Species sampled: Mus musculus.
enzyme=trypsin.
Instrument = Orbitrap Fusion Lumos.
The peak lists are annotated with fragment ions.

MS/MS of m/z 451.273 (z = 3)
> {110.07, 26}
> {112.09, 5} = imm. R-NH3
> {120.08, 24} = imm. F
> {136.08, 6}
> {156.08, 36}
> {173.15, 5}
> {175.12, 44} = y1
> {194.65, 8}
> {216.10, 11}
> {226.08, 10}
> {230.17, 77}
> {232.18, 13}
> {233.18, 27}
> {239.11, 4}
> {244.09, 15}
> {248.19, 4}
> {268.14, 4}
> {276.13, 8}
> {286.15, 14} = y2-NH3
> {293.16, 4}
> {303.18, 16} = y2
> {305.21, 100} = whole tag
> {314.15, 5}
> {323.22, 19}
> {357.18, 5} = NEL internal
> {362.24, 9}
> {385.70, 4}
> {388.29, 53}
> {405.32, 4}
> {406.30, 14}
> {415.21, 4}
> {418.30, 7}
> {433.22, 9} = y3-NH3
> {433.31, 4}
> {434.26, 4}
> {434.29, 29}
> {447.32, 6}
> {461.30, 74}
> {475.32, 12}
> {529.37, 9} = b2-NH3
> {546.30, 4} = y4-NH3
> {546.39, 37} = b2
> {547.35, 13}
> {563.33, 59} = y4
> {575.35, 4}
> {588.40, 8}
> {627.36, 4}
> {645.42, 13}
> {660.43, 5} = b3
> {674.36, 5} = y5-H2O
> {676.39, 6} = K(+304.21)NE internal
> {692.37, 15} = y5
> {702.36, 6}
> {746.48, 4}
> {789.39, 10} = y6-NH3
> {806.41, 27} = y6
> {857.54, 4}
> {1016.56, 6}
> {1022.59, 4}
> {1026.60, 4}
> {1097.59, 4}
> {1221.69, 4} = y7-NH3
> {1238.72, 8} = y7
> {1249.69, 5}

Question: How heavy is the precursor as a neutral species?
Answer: Evaluating 3 × (m/z − 1.00728) gives 1350.797 Da.

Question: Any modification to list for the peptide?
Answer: Yes. To be listed: a TMTpro tag on K2.

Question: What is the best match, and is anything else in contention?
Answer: LK(+304.21)NELFQR, probability 99%

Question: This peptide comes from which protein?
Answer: Hydroxyacyl-coenzyme A dehydrogenase, mitochondrial (Hadh, Q61425), residues 126 to 133.

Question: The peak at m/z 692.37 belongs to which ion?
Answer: Peak m/z 692.37 -> y5: the last 5 residues (ELFQR), charge 1+.

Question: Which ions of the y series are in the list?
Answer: y1, y2, y4, y5, y6 and y7.

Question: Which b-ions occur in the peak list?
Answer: b2 and b3.